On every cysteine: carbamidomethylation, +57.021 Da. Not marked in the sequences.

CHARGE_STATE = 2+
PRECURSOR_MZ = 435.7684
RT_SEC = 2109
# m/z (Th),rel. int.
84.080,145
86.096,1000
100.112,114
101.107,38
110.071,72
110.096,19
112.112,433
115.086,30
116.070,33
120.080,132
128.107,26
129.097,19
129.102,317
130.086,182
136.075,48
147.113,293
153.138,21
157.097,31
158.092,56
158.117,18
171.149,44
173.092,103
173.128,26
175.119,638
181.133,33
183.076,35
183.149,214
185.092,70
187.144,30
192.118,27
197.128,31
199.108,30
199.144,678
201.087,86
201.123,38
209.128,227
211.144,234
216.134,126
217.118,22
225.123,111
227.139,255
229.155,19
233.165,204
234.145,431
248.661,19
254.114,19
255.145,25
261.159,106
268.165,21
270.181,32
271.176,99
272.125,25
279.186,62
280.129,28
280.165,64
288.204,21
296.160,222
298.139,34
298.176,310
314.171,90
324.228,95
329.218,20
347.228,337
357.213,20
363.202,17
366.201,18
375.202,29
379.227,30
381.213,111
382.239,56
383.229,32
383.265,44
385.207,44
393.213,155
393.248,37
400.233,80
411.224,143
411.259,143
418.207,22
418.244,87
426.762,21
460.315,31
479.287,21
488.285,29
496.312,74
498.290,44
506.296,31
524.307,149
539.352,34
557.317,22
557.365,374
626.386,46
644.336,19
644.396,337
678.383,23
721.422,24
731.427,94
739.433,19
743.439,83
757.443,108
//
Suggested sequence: (+26)-ISSPILSK
Reliability: more likely than not
Observed mass: 869.522 Da
Ion assignments: {"147.113": "y1", "234.145": "y2", "347.228": "y3", "460.315": "y4", "557.365": "y5", "279.186": "y5^2+", "644.396": "y6", "731.427": "y7", "227.139": "b2", "314.171": "b3", "411.224": "b4", "524.307": "b5", "129.102": "y1-H2O", "130.086": "y1-NH3", "216.134": "y2-H2O", "217.118": "y2-NH3", "329.218": "y3-H2O", "539.352": "y5-H2O", "270.181": "y5-H2O^2+", "626.386": "y6-H2O", "357.213": "y7-H2O^2+", "209.128": "b2-H2O", "296.160": "b3-H2O", "393.213": "b4-H2O", "506.296": "b5-H2O", "112.112": "a1", "199.144": "a2", "383.229": "a4", "496.312": "a5", "426.762": "precursor-H2O^2+", "157.097": "internal-SP-CO", "173.128": "internal-LS-CO", "183.149": "internal-PI-CO", "185.092": "internal-SP", "201.123": "internal-LS", "211.144": "internal-PI", "254.114": "internal-SSP-H2O", "272.125": "internal-SSP", "280.165": "internal-SPI-H2O", "298.176": "internal-SPI", "324.228": "internal-PIL", "385.207": "internal-SSPI", "411.259": "internal-SPIL", "84.080": "imm K-NH3", "86.096": "imm L/I", "101.107": "imm K"}

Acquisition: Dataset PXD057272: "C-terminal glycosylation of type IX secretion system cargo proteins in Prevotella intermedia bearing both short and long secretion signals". The sample is from Prevotella intermedia ATCC 25611 = DSM 20706. Sample conditions: strain: ATCC 25611; medium: brain-heart infusion and tryptic soy broth with hemin, vitamin K and cysteine; time: 24 h growth. Peptides were produced with trypsin as the protease. Instrument of acquisition: Orbitrap Fusion Lumos.